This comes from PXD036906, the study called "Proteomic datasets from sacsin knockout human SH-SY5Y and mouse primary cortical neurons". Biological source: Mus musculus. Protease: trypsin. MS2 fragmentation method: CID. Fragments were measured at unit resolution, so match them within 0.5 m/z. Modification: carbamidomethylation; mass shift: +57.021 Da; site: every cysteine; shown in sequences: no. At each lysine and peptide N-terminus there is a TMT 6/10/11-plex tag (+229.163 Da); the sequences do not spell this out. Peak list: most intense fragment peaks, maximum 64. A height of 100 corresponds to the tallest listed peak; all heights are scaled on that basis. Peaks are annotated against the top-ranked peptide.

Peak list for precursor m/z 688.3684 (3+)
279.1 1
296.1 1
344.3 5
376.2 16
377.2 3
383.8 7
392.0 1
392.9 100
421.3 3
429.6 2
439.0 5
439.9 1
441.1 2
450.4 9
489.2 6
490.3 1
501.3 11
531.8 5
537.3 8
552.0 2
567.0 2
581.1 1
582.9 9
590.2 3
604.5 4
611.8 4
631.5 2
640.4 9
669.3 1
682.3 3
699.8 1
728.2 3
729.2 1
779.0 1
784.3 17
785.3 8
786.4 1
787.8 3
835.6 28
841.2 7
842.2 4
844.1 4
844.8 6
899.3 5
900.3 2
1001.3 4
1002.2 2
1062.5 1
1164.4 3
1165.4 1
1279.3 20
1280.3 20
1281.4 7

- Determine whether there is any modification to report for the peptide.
  Modifications to report: none.

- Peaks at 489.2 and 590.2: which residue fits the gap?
  Observed 101.0, residue mass 101.0, matched to threonine (T).

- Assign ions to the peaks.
  376.2 [y1], 489.2 [y2], 590.2 [y3], 784.3 [y5], 392.9 [y5(2+)], 899.3 [y6], 450.4 [y6(2+)], 1062.5 [y7], 531.8 [y7(2+)], 611.8 [y8(2+)], 581.1 [b3], 728.2 [b4], 841.2 [b5], 1001.3 [b6], 501.3 [b6(2+)], 1164.4 [b7], 582.9 [b7(2+)], 1279.3 [b8], 640.4 [b8(2+)], 787.8 [b11(2+)], 835.6 [b12-H2O(2+) or b12-NH3(2+)], 682.3 [p-H2O(3+)], 377.2 [y1 iso1], 490.3 [y2 iso1], 729.2 [b4 iso1], 785.3 [y5 iso1], 842.2 [b5 iso1], 900.3 [y6 iso1], 1002.2 [b6 iso1], 1165.4 [b7 iso1], 1280.3 [b8 iso1]

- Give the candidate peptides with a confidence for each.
  TSYFLCYDPPTIK (very high)

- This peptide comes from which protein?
  Glucose 1,6-bisphosphate synthase (Pgm2l1, Q8CAA7), residues 488 to 500.